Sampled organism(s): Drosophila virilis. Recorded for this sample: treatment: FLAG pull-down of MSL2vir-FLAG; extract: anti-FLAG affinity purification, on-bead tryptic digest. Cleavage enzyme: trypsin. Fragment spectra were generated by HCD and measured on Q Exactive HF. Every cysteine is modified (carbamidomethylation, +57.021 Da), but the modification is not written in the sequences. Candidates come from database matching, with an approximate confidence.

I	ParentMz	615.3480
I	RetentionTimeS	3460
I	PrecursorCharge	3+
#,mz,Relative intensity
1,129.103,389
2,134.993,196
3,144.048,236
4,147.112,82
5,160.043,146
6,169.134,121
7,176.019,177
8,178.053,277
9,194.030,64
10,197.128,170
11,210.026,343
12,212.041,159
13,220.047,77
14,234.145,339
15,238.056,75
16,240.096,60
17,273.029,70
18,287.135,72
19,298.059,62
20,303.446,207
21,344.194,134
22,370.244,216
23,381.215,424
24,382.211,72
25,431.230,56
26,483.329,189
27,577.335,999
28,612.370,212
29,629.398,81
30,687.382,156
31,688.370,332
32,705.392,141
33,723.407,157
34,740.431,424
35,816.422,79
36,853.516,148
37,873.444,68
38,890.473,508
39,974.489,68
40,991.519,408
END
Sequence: AAKVLEQLTGQQPVFSK
Match confidence: high
Theoretical neutral mass: 1843.0203 Da | Mass error: +1.0 ppm | Intensity explained: 72% | Bond coverage: 11 of 16 | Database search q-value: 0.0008 | From protein: Large ribosomal subunit protein uL5 (Dvir\GJ21865, A0A0Q9WFK3) | Taxon: Drosophila virilis
Labelled peaks: 129.103 -> y1-H2O, 147.112 -> y1, 169.134 -> internal PV-CO, 197.128 -> internal PV, 234.145 -> y2, 287.135 -> internal TGQ, 344.194 -> y6-H2O++, 370.244 -> b4, 381.215 -> y3, 431.230 -> internal PVFS, 483.329 -> b5, 577.335 -> y5, 612.370 -> b6, 687.382 -> y6-H2O, 688.370 -> y6-NH3, 705.392 -> y6, 723.407 -> b7-NH3, 740.431 -> b7, 816.422 -> y7-NH3, 853.516 -> b8, 873.444 -> y8-NH3, 890.473 -> y8, 974.489 -> y9-NH3, 991.519 -> y9